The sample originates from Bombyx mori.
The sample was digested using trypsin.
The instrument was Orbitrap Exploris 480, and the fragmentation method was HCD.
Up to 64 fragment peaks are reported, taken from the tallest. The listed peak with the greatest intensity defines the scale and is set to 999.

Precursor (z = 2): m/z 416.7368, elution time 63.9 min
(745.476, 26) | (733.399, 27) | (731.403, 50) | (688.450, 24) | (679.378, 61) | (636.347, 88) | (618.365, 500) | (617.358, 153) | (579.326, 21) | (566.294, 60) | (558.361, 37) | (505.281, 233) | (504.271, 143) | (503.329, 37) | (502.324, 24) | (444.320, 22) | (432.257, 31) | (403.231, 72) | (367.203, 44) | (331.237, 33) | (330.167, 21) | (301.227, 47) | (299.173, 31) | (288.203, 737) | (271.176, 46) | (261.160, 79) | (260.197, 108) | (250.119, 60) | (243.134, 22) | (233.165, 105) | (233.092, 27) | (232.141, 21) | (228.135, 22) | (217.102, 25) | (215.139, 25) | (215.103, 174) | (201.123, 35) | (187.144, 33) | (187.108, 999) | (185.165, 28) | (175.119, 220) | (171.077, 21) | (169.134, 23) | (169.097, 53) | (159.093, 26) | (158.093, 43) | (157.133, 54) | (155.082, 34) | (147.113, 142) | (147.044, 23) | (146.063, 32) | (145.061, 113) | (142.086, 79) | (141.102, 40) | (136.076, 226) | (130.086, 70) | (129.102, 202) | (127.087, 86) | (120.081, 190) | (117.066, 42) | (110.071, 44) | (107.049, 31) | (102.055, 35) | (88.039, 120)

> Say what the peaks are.
y(1) at 175.119, y(2) at 288.203, y(4) at 432.257, y(5) at 579.326, y(6) at 636.347, y(7) at 733.399, y(7)(2+) at 367.203, y(1)-NH3 at 158.093, y(2)-NH3 at 271.176, a(2) at 169.134, imm(F) at 120.081

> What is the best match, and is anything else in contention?
VPGFGSIR
Estimated probability: 95%
Runners-up: none found

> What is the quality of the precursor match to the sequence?
The deviation from the calculated m/z of 416.7374 is -1.5 ppm.

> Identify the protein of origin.
Chorion early B (BmCho-113, A0A0K2S3Q5), residues 25 to 32.

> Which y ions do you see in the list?
y1, y2, y4, y5, y6 and y7.

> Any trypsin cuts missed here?
No missed sites.